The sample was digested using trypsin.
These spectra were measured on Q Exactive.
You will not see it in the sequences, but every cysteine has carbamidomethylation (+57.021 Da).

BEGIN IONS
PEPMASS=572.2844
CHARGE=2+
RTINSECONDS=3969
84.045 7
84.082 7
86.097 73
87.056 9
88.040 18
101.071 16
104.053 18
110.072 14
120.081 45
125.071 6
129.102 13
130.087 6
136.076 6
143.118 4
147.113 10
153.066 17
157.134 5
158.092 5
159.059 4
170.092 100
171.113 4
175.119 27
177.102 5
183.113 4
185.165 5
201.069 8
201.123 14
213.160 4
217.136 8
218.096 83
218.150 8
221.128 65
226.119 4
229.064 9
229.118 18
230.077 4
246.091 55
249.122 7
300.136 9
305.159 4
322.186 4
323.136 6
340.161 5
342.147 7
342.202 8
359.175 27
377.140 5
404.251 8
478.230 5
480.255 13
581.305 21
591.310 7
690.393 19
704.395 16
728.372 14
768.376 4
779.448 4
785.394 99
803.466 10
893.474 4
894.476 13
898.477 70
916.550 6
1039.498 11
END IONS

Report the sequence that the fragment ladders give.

The precursor, m/z 572.2844 with charge state 2+, has neutral mass 1142.554 Da.

The y series goes from the C-terminus, and its starting value is water plus a proton (19.018):
y1 175.119: +156.101 = R
y2 322.186: +147.067 = F
y4 480.255: +158.069 = a gap (could be A + S, or G + T, in either order)
y5 581.305: +101.050 = T
y6 728.372: +147.067 = F
y7 785.394: +57.022 = G
y8 898.477: +113.083 = L/I
Last y -> MH+ (whole peptide): 245.08 = a gap (could be M + N, in either order)

b ladder as read from the N-terminus, with a proton (1.007) as the base:
b2 246.091: +245.084 = a gap (could be M + N, in either order)
b3 359.175: +113.084 = L/I

What the steps support is [gap 245.084]LGFT[gap 158.069]FR; they leave the rest open. L stands for leucine or isoleucine, which have the same mass.

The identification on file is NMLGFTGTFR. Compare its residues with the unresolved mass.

245.084: NM, 245.083 by calculation
158.069: GT, 158.069 by calculation
Its calculated mass is 1142.554 Da, and the precursor gives 1142.554.

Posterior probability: 0.99
Explained peaks:
| m/z | ion |
|---|---|
| 86.097 | immonium L/I |
| 87.056 | a1 |
| 104.053 | immonium M |
| 120.081 | immonium F |
| 143.118 | LG-CO internal |
| 158.092 | y1-NH3 |
| 171.113 | LG internal |
| 175.119 | y1 |
| 218.096 | a2 |
| 221.128 | FT-CO internal |
| 229.064 | b2-NH3 |
| 246.091 | b2 |
| 249.122 | FT internal |
| 305.159 | y2-NH3 |
| 322.186 | y2 |
| 342.147 | b3-NH3 |
| 359.175 | b3 |
| 480.255 | y4 |
| 581.305 | y5 |
| 728.372 | y6 |
| 785.394 | y7 |
| 898.477 | y8 |
Another precursor seems to contribute: VELVLLTSDR [z=2] - b2 229.118, b3 342.202, y5 591.310, y6 704.395, y7 803.466, y8 916.550